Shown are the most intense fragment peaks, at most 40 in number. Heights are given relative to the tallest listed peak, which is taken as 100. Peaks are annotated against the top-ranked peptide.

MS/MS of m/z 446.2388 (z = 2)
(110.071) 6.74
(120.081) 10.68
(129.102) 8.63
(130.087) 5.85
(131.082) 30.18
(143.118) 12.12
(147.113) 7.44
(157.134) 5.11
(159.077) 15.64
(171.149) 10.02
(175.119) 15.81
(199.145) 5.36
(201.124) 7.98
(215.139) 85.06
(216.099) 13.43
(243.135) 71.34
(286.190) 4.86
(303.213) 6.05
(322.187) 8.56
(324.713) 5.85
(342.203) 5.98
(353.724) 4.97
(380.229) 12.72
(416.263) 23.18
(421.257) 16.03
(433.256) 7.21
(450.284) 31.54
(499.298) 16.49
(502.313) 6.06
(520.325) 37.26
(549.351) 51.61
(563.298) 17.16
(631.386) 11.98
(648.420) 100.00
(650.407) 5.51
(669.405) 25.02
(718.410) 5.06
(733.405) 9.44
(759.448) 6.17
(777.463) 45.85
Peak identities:
175.119 y1 +R
416.263 y4 +GLA
563.298 y5 +M(+15.99)
733.405 y7 +GL
159.077 b2 +SA
216.099 b3 +G
499.298 y5-CH4SO
669.405 y7-CH4SO
131.082 a2
Putative peptide: SAGLM(+15.99)GLAR, 99%
Modifications: oxidation on M5
Calculated monoisotopic mass: 890.4644 Da
Precursor mass error: -1.5 ppm
Explained intensity: 21%
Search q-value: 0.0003

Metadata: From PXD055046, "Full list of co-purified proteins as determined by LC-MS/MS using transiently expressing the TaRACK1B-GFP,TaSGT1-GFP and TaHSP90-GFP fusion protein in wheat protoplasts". The origin of the sample is Triticum aestivum. Sample details: material: protoplasts; genotype: transient expression of TaSGT1-GFP; treatment: bait TaSGT1-GFP; time: 16 h after transfection; extract: immunoprecipitation eluate. The digest was prepared with trypsin. Peptides were fragmented with HCD.